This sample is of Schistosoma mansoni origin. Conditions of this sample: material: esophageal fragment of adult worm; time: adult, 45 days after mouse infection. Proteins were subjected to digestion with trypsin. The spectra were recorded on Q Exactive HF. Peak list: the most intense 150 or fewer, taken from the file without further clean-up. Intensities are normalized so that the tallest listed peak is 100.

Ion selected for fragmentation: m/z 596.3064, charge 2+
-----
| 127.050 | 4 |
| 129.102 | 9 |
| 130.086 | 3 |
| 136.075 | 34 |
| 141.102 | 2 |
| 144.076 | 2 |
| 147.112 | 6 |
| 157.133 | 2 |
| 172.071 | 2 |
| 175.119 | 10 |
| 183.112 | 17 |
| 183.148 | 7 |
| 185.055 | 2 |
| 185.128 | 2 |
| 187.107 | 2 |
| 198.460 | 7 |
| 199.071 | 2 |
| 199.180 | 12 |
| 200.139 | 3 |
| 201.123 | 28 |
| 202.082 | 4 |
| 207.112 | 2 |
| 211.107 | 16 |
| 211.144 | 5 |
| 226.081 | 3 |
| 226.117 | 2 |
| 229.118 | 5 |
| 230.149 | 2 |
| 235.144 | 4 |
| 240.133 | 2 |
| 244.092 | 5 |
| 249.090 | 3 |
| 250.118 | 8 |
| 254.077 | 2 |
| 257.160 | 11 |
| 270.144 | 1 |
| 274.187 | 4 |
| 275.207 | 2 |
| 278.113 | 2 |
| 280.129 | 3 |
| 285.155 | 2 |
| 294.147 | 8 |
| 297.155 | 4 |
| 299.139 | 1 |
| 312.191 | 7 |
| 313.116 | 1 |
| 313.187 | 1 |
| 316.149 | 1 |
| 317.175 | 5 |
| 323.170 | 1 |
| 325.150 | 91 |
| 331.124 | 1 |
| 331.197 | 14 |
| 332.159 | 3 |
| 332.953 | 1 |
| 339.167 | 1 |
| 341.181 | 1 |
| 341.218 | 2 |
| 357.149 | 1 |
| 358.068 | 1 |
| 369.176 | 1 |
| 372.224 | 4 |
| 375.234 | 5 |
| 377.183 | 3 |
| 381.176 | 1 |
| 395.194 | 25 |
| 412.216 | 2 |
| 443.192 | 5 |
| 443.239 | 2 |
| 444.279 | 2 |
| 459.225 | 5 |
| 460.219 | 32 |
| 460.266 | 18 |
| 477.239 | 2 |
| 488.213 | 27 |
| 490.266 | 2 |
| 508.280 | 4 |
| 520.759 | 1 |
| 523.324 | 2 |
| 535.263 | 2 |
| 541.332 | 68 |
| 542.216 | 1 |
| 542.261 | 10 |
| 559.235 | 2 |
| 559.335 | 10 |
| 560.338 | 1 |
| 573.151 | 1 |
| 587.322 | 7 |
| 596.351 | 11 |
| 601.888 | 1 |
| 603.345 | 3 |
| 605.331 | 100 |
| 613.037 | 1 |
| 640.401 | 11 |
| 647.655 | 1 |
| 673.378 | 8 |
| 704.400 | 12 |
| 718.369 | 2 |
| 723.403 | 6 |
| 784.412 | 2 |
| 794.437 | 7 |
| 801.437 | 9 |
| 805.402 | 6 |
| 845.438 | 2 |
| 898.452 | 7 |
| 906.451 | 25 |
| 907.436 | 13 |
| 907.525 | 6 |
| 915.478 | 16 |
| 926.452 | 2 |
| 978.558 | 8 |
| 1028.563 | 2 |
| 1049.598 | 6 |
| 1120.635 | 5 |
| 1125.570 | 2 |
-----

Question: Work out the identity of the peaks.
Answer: 129.102 y1-H2O | 130.086 y1-NH3 | 136.075 Imm-Y | 147.112 y1 | 183.112 a2 | 183.148 int. PI-CO | 211.107 b2 | 211.144 int. PI | 230.149 y2-CH4SO | 249.090 int. TM(+15.99) | 250.118 int. NY-CO | 278.113 int. NY | 294.147 y2 | 297.155 a3 | 312.191 int. PIT | 325.150 b3 | 331.197 y3-CH4SO | 377.183 y3-H2O | 395.194 y3 | 444.279 y4-CH4SO | 459.225 int. PITM(+15.99) | 460.219 a4 | 488.213 b4 | 490.266 y4-H2O | 508.280 y4 | 541.332 y5-CH4SO | 587.322 y5-H2O | 605.331 y5 | 640.401 y6-CH4SO | 704.400 y6

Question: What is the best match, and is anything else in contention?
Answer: (-17.03)-QVNYVPITM(+15.99)K
Confidence: 99%

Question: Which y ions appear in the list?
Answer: y1, y2, y3, y4, y5 and y6.

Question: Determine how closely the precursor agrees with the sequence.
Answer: Theoretical m/z 596.3075; mass error -1.9 ppm.

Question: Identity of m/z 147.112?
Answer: The peak at m/z 147.112 comes from y1, that is, the last residue (K), charge 1+.